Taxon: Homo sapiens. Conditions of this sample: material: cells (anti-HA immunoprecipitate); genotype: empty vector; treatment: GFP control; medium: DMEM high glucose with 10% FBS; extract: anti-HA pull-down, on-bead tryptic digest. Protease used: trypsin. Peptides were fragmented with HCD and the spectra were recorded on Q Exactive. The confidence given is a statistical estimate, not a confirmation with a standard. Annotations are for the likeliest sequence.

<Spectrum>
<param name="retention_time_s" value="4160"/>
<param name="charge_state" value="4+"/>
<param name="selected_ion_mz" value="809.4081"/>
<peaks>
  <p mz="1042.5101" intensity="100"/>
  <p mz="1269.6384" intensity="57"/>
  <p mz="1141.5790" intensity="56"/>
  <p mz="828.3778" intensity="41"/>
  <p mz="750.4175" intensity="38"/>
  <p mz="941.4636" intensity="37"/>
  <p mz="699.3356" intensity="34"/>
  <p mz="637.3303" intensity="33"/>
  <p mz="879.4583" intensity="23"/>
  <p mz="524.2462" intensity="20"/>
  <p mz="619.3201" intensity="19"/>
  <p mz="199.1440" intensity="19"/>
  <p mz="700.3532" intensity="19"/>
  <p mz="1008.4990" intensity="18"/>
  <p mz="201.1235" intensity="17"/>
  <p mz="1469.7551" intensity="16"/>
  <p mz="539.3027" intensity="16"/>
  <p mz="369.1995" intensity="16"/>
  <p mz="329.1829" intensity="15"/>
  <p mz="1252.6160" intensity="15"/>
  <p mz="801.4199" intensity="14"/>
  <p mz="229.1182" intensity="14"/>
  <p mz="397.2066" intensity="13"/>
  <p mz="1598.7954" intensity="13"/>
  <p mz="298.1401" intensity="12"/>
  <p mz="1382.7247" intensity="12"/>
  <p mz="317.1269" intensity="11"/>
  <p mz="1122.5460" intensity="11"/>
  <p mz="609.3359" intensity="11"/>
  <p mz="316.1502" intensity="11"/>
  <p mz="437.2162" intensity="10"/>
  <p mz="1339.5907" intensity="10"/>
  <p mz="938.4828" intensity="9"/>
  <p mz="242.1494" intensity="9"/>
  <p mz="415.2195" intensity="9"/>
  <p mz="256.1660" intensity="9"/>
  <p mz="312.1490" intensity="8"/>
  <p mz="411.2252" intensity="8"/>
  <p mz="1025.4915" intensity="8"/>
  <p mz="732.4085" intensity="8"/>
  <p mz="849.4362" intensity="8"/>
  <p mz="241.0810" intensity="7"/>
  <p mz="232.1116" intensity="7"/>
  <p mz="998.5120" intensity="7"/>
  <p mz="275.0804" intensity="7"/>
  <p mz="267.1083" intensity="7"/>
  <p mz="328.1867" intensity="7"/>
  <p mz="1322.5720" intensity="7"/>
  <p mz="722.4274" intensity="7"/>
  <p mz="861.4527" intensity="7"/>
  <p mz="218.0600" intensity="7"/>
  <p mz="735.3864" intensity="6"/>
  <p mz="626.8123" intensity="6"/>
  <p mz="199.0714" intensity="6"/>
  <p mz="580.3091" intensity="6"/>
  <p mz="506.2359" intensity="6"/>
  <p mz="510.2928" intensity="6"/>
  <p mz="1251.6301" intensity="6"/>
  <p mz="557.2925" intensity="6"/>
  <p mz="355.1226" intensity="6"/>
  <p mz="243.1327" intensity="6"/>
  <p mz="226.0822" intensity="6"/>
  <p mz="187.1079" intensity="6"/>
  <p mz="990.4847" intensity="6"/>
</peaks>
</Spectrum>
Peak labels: 369.1995 (y_3 +GHR); 539.3027 (y_5 +GL); 699.3356 (y_6 +C[Carbamidomethyl]); 828.3778 (y_7 +E); 941.4636 (y_8 +L); 1042.5101 (y_9 +T); 1141.5790 (y_10 +V); 1269.6384 (y_11 +Q); 1382.7247 (y_12 +I); 1469.7551 (y_13 +S); 735.3864 (y_13^2+); 1598.7954 (y_14 +E); 849.4362 (y_15^2+ +V); 437.2162 (b_4); 524.2462 (b_5 +S); 637.3303 (b_6 +L); 750.4175 (b_7 +I); 879.4583 (b_8 +E); 1008.4990 (b_9 +E); 1122.5460 (b_10 +N); 1339.5907 (b_12 +C[Carbamidomethyl]G); 1025.4915 (y_9-NH3); 1251.6301 (y_11-H2O); 1252.6160 (y_11-NH3); 626.8123 (y_11-NH3^2+); 506.2359 (b_5-H2O); 619.3201 (b_6-H2O); 732.4085 (b_7-H2O); 861.4527 (b_8-H2O); 990.4847 (b_9-H2O); 1322.5720 (b_12-NH3); 609.3359 (a_6); 199.1440 (internal-VV); 201.1235 (internal-SL); 218.0600 (internal-C[Carbamidomethyl]G); 229.1182 (internal-VE); 242.1494 (internal-IQ); 243.1327 (internal-IE); 256.1660 (internal-GVV); 267.1083 (internal-EH); 275.0804 (internal-NC[Carbamidomethyl]); 298.1401 (internal-VES-H2O); 316.1502 (internal-VES); 317.1269 (internal-C[Carbamidomethyl]GV); 328.1867 (internal-VVE); 329.1829 (internal-SIQ); 415.2195 (internal-VVES)
Candidate: GIEHSLIEENC[Carbamidomethyl]GVVVESIQVTLEC[Carbamidomethyl]GLGHR (0.99)
Modified residues: carbamidomethylation on C11 and carbamidomethylation on C24; Theoretical neutral mass: 3233.5809 Da; Matched intensity: 85%; Protein: Intermembrane lipid transfer protein VPS13C (VPS13C, Q709C8); Protein's organism: Homo sapiens; Residues the ladder does not order: G1-H4, C11-G12, G25-L26, G27-R29